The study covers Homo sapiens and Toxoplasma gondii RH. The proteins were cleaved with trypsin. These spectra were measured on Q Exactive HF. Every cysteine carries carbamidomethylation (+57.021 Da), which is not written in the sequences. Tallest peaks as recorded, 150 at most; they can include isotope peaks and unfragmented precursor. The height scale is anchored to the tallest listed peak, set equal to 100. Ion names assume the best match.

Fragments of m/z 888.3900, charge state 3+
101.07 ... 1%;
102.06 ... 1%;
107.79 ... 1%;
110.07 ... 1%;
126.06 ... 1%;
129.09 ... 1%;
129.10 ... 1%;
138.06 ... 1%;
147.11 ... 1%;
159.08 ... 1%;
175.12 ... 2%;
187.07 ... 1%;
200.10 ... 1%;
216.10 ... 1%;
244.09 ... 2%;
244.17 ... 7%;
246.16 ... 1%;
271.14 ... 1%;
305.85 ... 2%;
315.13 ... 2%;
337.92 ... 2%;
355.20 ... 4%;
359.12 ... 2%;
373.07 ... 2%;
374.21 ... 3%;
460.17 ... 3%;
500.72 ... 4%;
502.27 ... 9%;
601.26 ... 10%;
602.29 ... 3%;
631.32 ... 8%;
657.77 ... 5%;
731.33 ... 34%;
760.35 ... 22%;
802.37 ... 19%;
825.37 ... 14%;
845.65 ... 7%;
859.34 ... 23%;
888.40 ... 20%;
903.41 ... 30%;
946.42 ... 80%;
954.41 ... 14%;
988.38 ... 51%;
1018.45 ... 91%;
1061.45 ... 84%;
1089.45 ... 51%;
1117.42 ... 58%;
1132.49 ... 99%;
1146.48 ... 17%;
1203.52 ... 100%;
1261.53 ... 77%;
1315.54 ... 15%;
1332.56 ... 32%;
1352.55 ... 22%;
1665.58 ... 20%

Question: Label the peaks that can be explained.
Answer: 175.12 y(1) +R, 246.16 y(2) +A, 374.21 y(3) +Q, 502.27 y(4) +Q, 631.32 y(5) +E, 760.35 y(6) +E, 946.42 y(8) +GE, 1061.45 y(9) +D, 1132.49 y(10) +A, 1203.52 y(11) +A, 602.29 b(6), 731.33 b(7) +E, 802.37 b(8) +A, 903.41 b(9) +T, 1018.45 b(10) +D, 1261.53 b(13) +AGD, 1332.56 b(14) +A, 500.72 b(10)-H2O²⁺, 1315.54 b(14)-NH3, 657.77 b(14)-H2O²⁺, 159.08 int(AS), 187.07 int(GE), 200.10 int(AQ), 244.09 int(DAG), 315.13 int(DAQ), 359.12 int(DAGD), 101.07 immonium Q, 102.06 immonium E

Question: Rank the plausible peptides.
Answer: RGEASTEATDAGDAQAADGEEEQQAR
How sure: almost certain, 99%

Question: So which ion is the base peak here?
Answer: The peak at m/z 1203.52 is the ion y(11), which here means the last 11 residues (AADGEEEQQAR), charge 1+.

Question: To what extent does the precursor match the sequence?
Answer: Calculated m/z: 888.3852; error: +5.4 ppm.